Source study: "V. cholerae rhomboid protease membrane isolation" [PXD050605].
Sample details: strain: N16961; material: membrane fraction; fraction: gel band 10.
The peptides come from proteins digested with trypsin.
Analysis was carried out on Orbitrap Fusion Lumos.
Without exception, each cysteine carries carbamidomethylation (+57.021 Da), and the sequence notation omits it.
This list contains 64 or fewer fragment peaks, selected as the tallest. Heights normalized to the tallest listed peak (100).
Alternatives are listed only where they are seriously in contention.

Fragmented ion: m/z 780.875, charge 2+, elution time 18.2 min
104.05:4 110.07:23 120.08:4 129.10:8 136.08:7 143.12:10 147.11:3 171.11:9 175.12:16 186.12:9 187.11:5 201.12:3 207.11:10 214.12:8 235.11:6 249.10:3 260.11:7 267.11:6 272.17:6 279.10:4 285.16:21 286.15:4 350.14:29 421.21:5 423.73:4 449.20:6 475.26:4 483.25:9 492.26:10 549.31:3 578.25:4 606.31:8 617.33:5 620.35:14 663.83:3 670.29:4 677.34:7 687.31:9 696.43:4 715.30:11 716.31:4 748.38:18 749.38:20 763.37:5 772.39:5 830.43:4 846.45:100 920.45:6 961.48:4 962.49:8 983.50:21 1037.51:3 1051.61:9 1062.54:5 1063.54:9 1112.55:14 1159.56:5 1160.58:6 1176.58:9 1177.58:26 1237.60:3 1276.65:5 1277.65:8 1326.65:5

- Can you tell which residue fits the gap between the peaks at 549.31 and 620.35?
  The match is alanine (A): gap 71.04, residue mass 71.04.

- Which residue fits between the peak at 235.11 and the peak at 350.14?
  The interval measures 115.03 and matches aspartate (D), residue mass 115.03.

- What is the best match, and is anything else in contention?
  AYDVEHPEAGVAFR 99%

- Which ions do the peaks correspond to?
  175.12 [y1], 549.31 [y5], 620.35 [y6], 846.45 [y8], 423.73 [y8++], 983.50 [y9], 492.26 [y9++], 1112.55 [y10], 606.31 [y11++], 1326.65 [y12], 663.83 [y12++], 235.11 [b2], 350.14 [b3], 449.20 [b4], 578.25 [b5], 715.30 [b6], 475.26 [y4-NH3], 483.25 [y9-H2O++], 207.11 [a2], 421.21 [a4], 687.31 [a6], 249.10 [int EH-H2O], 267.11 [int EH], 279.10 [int YD], 110.07 [immonium H], 120.08 [immonium F], 136.08 [immonium Y]
Likely co-fragmented peptide: AVNVNTNVAAMTAQR (2+, m/z 780.40): 171.11 [b2], 677.34 [y6], 748.38 [y7], 961.48 [y9], 1062.54 [y10], 1176.58 [y11]